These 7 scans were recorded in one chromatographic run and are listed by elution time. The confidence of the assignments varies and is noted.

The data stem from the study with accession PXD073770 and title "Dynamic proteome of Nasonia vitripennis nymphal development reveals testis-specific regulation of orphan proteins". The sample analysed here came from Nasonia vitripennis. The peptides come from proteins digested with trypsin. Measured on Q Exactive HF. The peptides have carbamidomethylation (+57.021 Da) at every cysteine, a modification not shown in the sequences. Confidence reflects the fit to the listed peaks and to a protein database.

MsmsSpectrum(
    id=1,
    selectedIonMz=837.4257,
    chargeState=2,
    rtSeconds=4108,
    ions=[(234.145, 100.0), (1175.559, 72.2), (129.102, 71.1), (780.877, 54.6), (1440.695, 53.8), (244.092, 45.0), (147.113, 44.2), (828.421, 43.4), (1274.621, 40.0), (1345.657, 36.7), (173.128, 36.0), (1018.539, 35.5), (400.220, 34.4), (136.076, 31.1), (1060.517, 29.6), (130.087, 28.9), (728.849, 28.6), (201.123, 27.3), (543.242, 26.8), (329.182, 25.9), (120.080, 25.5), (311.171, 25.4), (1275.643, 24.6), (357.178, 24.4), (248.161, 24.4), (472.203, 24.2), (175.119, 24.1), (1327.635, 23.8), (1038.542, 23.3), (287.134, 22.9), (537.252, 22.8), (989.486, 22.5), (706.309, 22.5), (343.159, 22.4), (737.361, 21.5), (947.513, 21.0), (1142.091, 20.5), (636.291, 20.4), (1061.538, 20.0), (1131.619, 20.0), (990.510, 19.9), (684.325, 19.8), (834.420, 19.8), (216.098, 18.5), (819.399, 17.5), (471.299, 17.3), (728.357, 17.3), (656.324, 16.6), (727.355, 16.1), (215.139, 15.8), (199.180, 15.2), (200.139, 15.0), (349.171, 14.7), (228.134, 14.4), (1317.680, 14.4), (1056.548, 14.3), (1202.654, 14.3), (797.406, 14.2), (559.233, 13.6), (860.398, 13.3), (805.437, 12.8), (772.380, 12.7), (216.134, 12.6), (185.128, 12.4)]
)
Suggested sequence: ISQAVDAGIIFSTDSK plus a sodium ion in place of a proton (+21.982 Da), site not determined
Chance of being right: 0.90
Other possibilities: nothing close
Source protein: Uncharacterized protein (100118565, A0A7M6UW47)
Protein's organism: Nasonia vitripennis
Measured neutral mass: 1672.837 Da
Peak labels:
ion	m/z
imm. F	120.080
y1-H2O	129.102
y1-NH3	130.087
y1	147.113
a2	173.128
b2	201.123
internal-SQ	216.098
y2-H2O	216.134
y2	234.145
internal-SQA	287.134
b3-H2O	311.171
b3	329.182
y3	349.171
b4	400.220
y5	537.252
b6	636.291
y6	684.325
y14-H2O^2	728.357
y14-NH3^2	728.849
y14^2	737.361
y15^2	780.877
y7	797.406
precursor-H2O^2	828.421
b10	990.510
y10	1038.542
y11	1175.559
y12	1274.621
y13-H2O	1327.635
y13	1345.657
b14	1440.695

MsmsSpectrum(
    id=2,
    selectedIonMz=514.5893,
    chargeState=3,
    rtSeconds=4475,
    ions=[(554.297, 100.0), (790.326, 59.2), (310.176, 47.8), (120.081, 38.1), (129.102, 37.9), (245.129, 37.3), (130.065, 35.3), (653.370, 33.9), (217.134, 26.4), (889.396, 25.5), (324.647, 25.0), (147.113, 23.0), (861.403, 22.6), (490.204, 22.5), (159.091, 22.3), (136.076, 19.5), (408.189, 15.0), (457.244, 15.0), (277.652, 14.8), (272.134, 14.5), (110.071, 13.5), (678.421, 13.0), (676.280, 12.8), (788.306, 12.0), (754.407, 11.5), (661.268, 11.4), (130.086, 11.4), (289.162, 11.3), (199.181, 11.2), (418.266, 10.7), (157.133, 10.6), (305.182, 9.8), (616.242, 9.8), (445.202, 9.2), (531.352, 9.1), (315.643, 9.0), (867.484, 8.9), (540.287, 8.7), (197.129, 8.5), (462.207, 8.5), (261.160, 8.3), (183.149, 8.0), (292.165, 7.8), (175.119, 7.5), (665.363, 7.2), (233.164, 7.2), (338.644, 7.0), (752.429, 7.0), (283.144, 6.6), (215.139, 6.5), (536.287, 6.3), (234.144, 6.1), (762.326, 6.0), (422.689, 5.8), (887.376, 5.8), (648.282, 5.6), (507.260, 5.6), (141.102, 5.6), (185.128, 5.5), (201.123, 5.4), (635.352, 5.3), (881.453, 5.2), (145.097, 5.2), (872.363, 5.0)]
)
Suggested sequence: RDW(diox)WNVVPFYK
Chance of being right: 0.90
Other possibilities: nothing close
Measured neutral mass: 1540.746 Da
Peak labels:
ion	m/z
imm. F	120.081
y1-H2O	129.102
y1-NH3	130.086
imm. Y	136.076
y1	147.113
imm. W	159.091
internal-VP	197.129
internal-PF-CO	217.134
internal-PF	245.129
b2	272.134
y4^2	277.652
y2-H2O	292.165
y2	310.176
b4^2	338.644
internal-PFY	408.189
b6^2	445.202
y3	457.244
a3	462.207
b3	490.204
internal-VPFY	507.260
y4-H2O	536.287
y4	554.297
y5	653.370
b4	676.280
y6	752.429
a5	762.326
b5	790.326
a6	861.403
b6-NH3	872.363
b6	889.396

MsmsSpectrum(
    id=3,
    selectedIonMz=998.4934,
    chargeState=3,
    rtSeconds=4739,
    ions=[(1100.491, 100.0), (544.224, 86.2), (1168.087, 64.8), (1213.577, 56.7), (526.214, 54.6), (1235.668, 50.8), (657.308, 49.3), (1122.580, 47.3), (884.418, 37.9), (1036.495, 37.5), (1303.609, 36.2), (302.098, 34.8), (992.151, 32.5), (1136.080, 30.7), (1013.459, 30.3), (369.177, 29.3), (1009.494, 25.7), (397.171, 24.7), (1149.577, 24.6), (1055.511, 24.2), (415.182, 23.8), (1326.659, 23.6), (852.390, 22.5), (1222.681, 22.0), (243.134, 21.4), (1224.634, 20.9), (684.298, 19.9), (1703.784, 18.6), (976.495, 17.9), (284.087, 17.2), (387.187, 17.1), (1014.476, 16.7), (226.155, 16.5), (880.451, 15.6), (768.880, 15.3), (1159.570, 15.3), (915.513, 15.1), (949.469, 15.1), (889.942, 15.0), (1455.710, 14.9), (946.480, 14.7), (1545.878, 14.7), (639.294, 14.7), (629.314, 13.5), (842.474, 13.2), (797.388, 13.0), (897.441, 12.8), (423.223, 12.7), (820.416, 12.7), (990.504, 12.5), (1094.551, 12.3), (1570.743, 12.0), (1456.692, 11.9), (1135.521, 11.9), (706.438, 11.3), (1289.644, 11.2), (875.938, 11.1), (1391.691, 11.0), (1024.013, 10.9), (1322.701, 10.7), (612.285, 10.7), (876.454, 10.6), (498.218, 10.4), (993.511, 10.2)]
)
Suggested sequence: EGDLEIPKPDKAQDELLSESLNM(ox)FEK with an M+2 precursor
Chance of being right: 0.99
Other possibilities: nothing close
Measured neutral mass: 2992.458 Da (M+2 peak)
Peak labels:
ion	m/z
internal-PK	226.155
internal-LE	243.134
b3-H2O	284.087
b3	302.098
a4	387.187
b4-H2O	397.171
b4	415.182
y3	423.223
b5-H2O	526.214
b5	544.224
a6	629.314
b6-H2O	639.294
b6	657.308
y5	684.298
b14^2	768.880
y6	797.388
y7-CH4SO	820.416
y7	884.418
b16^2	889.942
b17^2	946.480
y16^2	949.469
precursor-NH3^3	992.151
y8	1013.459
y9-CH4SO	1036.495
y18^2	1055.511
y9	1100.491
y20-CH4SO^2	1136.080
y10-CH4SO	1149.577
y20-NH3^2	1159.570
y20^2	1168.087
y10	1213.577
y11	1326.659
y12	1455.710

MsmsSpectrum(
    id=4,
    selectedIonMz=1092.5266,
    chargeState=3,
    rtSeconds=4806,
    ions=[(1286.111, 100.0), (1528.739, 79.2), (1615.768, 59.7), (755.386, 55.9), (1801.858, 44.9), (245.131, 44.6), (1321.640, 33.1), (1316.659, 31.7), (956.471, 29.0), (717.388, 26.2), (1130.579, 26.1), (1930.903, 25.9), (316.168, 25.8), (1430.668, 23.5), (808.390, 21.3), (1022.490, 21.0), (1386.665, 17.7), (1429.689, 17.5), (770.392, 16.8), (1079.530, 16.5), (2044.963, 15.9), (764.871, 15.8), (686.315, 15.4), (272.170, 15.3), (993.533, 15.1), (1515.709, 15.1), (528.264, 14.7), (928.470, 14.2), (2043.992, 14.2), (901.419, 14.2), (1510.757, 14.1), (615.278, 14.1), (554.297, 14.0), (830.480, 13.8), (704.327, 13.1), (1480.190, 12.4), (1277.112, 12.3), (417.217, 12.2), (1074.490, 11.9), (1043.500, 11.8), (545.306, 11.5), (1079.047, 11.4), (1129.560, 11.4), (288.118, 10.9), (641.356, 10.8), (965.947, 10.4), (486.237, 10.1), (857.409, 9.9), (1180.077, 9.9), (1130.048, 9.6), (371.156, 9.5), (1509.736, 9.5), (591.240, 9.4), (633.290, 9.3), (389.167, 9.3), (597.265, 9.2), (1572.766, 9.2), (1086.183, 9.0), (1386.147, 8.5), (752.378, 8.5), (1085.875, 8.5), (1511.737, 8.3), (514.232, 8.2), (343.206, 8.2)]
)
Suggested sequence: MIATSEAPDTTLLEWSPDGEHYITATTAPR with an M+1 precursor
Chance of being right: 0.99
Other possibilities: nothing close
Source protein: Eukaryotic translation initiation factor 2A (A0A7M6UUZ8)
Protein's organism: Nasonia vitripennis
Measured neutral mass: 3274.558 Da (M+1 peak)
Peak labels:
ion	m/z
b2	245.131
y2	272.170
internal-SEA	288.118
b3	316.168
y3	343.206
internal-ATSE	389.167
b4	417.217
b5-H2O	486.237
internal-PDTTL	528.264
y5	545.306
b6-H2O	615.278
b6	633.290
b7-H2O	686.315
b7	704.327
y7	717.388
y14^2	764.871
y15^2	808.390
y8	830.480
y16^2	901.419
y17^2	965.947
y9	993.533
y18^2	1022.490
y19^2	1079.047
precursor-H2O^3	1086.183
y20^2	1129.560
y10	1130.579
y21^2	1180.077
y23-H2O^2	1277.112
y23^2	1286.111
y12	1316.659
y24^2	1321.640
y25^2	1386.147
y26^2	1429.689
y27^2	1480.190
y14-H2O	1510.757
y14-NH3	1511.737
y28^2	1515.709
y14	1528.739
y15	1615.768
y16	1801.858
y17	1930.903
y18	2043.992

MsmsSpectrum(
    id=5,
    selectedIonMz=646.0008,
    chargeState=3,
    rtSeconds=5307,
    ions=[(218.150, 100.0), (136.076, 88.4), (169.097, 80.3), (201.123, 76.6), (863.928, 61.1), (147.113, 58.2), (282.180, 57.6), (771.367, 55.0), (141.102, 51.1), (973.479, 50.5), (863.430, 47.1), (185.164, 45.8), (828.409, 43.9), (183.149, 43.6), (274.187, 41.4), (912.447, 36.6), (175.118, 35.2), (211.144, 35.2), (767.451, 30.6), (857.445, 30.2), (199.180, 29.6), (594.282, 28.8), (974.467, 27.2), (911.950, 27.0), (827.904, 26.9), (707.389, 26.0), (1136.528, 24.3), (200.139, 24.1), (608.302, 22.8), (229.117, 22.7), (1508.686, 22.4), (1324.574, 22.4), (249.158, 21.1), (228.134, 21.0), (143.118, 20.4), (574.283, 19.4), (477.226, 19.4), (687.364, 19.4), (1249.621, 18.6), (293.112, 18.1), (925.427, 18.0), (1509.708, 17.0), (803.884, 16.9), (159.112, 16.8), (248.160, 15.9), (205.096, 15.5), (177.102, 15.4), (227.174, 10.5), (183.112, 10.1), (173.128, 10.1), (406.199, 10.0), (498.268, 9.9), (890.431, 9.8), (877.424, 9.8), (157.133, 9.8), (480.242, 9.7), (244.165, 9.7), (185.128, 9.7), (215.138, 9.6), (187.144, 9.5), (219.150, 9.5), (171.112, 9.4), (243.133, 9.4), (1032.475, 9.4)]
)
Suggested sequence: LPAIYEIYPNLFFDAK with a sodium ion in place of a proton (+21.982 Da) (unlocalised)
Chance of being right: 0.90
Other possibilities: nothing close
Measured neutral mass: 1934.981 Da
Peak labels:
ion	m/z
imm. Y	136.076
internal-PA-CO	141.102
y1	147.113
internal-AI-CO	157.133
internal-PA	169.097
a2	183.149
internal-AI	185.128
y2-H2O	200.139
y2-NH3	201.123
b2	211.144
internal-EI-CO	215.138
y2	218.150
internal-NL	228.134
internal-EI	243.133
b3	282.180
internal-YE	293.112
internal-IYE	406.199
internal-PAIYE	574.283
y15^3	608.302
b6	687.364
y12^2	771.367
y13^2	827.904
y13^2 iso1	828.409
y14^2	863.430
y14^2 iso1	863.928
y15^2	911.950
y15^2 iso1	912.447
y8	973.479
y9	1136.528
y10	1249.621

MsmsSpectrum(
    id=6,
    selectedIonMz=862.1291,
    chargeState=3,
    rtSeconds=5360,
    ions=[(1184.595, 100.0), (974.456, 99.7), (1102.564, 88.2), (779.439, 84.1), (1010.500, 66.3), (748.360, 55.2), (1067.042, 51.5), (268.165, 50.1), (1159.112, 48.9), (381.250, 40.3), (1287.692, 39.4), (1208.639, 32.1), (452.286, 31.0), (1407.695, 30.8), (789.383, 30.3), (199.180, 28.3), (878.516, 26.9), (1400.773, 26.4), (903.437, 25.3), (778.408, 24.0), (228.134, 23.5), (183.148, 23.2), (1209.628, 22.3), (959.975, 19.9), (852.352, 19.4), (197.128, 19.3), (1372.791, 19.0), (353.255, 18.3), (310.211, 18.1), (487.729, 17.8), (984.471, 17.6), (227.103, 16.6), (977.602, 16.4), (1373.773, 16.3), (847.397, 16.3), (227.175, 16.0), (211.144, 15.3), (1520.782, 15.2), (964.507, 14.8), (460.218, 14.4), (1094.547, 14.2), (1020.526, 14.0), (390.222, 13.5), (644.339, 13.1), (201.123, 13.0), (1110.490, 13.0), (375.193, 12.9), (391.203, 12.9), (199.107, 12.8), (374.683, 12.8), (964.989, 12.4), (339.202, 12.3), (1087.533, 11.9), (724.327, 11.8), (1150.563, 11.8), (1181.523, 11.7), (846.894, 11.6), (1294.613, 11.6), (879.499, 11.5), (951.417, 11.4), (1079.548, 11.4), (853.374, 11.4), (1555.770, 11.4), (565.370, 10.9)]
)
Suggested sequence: APVIAITILDGSNIPLPEPFEAER with a sodium ion in place of a proton (+21.982 Da); the site is not settled
Chance of being right: 0.90
Other possibilities: nothing close
Measured neutral mass: 2583.365 Da
Peak labels:
ion	m/z
internal-IP-CO	183.148
internal-PV	197.128
internal-PE-CO	199.107
internal-IL-CO	199.180
internal-IP	211.144
internal-PE	227.103
internal-IL	227.175
internal-NI	228.134
b3	268.165
internal-PVI	310.211
a4	353.255
y6^2	374.683
y3	375.193
b4	381.250
b5	452.286
y8^2	487.729
b6	565.370
y6	748.360
y15^2	846.894
y15^2 iso1	847.397
y16^2	903.437
y17^2	959.975
y8	974.456
y18^2	1010.500
y19^2	1067.042
y9	1087.533
y20^2	1102.564
y21^2	1159.112
y10	1184.595
y22^2	1208.639
b13	1287.692
b14	1400.773
y14	1555.770

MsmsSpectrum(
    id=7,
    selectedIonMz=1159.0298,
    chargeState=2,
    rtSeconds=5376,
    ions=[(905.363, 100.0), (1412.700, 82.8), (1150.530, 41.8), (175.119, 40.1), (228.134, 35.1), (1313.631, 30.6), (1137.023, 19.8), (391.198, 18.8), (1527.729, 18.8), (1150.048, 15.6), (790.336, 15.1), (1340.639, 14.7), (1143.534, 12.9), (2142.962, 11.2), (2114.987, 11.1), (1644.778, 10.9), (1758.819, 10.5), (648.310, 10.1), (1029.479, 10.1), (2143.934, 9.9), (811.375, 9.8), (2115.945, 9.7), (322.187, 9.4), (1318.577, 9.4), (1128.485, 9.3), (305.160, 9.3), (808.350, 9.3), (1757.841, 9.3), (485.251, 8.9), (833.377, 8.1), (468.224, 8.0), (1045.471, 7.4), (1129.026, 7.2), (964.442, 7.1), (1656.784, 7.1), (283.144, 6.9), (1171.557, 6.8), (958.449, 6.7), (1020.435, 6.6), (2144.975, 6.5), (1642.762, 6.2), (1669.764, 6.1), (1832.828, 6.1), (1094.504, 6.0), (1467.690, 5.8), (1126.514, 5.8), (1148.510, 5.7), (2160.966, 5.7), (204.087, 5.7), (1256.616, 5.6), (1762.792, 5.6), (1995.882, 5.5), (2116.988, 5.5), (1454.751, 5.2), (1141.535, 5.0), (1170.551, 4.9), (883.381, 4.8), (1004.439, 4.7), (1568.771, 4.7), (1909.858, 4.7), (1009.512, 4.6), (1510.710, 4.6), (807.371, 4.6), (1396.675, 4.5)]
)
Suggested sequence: not identified
Measured neutral mass: 2316.045 Da